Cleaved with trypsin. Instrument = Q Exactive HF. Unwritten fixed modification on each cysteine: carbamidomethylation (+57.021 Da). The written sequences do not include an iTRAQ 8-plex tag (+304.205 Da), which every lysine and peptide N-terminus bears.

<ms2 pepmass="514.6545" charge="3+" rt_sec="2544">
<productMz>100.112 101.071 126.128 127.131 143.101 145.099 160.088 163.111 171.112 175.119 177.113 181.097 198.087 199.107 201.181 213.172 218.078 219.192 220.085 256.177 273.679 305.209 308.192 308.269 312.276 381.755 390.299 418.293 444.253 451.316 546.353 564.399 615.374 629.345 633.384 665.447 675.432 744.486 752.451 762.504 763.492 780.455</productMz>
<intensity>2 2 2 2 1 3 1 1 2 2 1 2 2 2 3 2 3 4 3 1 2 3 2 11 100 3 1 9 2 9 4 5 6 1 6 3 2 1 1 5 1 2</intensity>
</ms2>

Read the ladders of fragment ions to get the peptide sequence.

From precursor m/z 514.6545 and charge 3+, the neutral mass comes to 1540.942 Da.

y fragments, read from the C-terminus, starting with one water and one proton (19.018):
y1 451.316: +432.298 = K(+304.21)
y2 564.399: +113.083 = L/I
y3 665.447: +101.048 = T
y4 762.504: +97.057 = P
Taking the last y ion from MH+ leaves 779.44 = a gap, not read here

The b series is read from the N-terminus and starts from a proton (1.007):
b1 418.293: +417.286 = L/I with the terminal +304.21
b2 546.353: +128.060 = Q
b3 633.384: +87.031 = S
b4 780.455: +147.071 = F

So the match is IQSFPTLK, and its mass works out to 1540.944 Da. Caveat: nothing in these steps tells L from I.

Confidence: 0.99
Marked peaks:
451.316	y1
418.293	b1
633.384	b3
615.374	b3-H2O
762.504	y4
564.399	y2
546.353	b2
305.209	tag ion
665.447	y3
381.755	y4(2+)
780.455	b4
101.071	imm(Q)
744.486	y4-H2O
390.299	a1